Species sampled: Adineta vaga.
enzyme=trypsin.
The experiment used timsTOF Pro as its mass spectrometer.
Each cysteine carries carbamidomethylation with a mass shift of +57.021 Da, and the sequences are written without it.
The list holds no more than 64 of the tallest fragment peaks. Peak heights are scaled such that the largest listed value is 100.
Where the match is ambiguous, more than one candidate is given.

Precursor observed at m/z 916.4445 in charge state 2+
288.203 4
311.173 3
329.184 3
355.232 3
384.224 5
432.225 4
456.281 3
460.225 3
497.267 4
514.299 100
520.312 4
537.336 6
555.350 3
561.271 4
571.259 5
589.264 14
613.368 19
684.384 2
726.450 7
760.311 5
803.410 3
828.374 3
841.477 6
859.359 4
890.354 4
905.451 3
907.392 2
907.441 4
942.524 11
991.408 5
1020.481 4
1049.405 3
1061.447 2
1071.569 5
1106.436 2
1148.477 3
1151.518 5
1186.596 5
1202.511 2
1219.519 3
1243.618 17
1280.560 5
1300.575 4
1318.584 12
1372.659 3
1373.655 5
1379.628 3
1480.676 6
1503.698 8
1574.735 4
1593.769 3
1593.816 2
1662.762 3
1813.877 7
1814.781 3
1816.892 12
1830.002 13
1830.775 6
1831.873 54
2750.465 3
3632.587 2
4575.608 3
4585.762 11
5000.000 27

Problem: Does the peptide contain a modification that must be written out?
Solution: Yes, it has oxidation on M5.

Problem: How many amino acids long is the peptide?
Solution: 17 residues in total.

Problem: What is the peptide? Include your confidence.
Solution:
- GLAAM[Oxidation]DADETDLVPEIR 0.99

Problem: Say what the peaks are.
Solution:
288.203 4 y2
311.173 3 unassigned
329.184 3 unassigned
355.232 3 unassigned
384.224 5 unassigned
432.225 4 a5
456.281 3 unassigned
460.225 3 b5
497.267 4 y4-17
514.299 100 y4
520.312 4 unassigned
537.336 6 unassigned
555.350 3 unassigned
561.271 4 unassigned
571.259 5 unassigned
589.264 14 unassigned
613.368 19 y5
684.384 2 unassigned
726.450 7 y6
760.311 5 unassigned
803.410 3 unassigned
828.374 3 unassigned
841.477 6 y7
859.359 4 unassigned
890.354 4 b9
905.451 3 unassigned
907.392 2 unassigned
907.441 4 precursor-18^2
942.524 11 y8
991.408 5 b10
1020.481 4 unassigned
1049.405 3 unassigned
1061.447 2 unassigned
1071.569 5 y9
1106.436 2 b11
1148.477 3 unassigned
1151.518 5 unassigned
1186.596 5 y10
1202.511 2 unassigned
1219.519 3 b12
1243.618 17 unassigned
1280.560 5 unassigned
1300.575 4 b13-18
1318.584 12 b13
1372.659 3 y12
1373.655 5 y12+i
1379.628 3 unassigned
1480.676 6 b15-64
1503.698 8 unassigned
1574.735 4 unassigned
1593.769 3 b16-64
1593.816 2 unassigned
1662.762 3 unassigned
1813.877 7 unassigned
1814.781 3 unassigned
1816.892 12 unassigned
1830.002 13 unassigned
1830.775 6 unassigned
1831.873 54 precursor
2750.465 3 unassigned
3632.587 2 unassigned
4575.608 3 unassigned
4585.762 11 unassigned
5000.000 27 unassigned